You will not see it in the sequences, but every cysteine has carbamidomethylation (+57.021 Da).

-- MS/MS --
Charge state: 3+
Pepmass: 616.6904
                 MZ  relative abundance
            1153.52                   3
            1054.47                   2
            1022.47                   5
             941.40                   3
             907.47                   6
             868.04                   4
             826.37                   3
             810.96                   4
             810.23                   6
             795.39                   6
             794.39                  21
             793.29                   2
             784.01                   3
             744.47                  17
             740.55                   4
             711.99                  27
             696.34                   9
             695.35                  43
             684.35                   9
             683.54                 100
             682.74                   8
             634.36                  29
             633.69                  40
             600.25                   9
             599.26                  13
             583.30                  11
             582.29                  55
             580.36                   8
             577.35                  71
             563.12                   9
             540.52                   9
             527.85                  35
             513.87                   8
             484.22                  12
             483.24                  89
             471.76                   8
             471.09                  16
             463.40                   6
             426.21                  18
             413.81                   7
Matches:
#1 LDK[Label:2H(4)]SQIHDIVLVGGSTR[Label:13C(6)]: 99%
Modified residues: a SILAC label on K3 and a heavy SILAC label on R17
Molecular formula: C73[13C]6H132[2H]4N24O26
Backbone bonds with an ion: 13 of 16
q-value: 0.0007
Measured neutral mass: 1847.049 Da
Residues the ladder does not order: S4-I6, T16-R17
Peaks accounted for:
| m/z | ion |
|---|---|
| 426.21 | y4 |
| 483.24 | y5 |
| 582.29 | y6 |
| 695.35 | y7 |
| 794.39 | y8 |
| 907.47 | y9 |
| 1022.47 | y10 |
| 580.36 | y11^2 |
| 744.47 | y14^2 |
| 810.96 | y15^2 |
| 868.04 | y16^2 |
| 826.37 | b7 |
| 413.81 | b7^2 |
| 941.40 | b8 |
| 471.09 | b8^2 |
| 1054.47 | b9 |
| 527.85 | b9^2 |
| 1153.52 | b10 |
| 577.35 | b10^2 |
| 633.69 | b11^2 |
| 683.54 | b12^2 |
| 711.99 | b13^2 |
| 740.55 | b14^2 |
| 784.01 | b15^2 |
| 484.22 | y5 M+1 |
| 583.30 | y6 M+1 |
| 696.34 | y7 M+1 |
| 795.39 | y8 M+1 |

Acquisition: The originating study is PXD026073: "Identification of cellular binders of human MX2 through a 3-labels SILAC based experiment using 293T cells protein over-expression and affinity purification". Sample species: Homo sapiens. The peptides result from digestion with trypsin. The data come from LTQ Orbitrap Velos. Expect fragment mass errors of up to 0.5 m/z.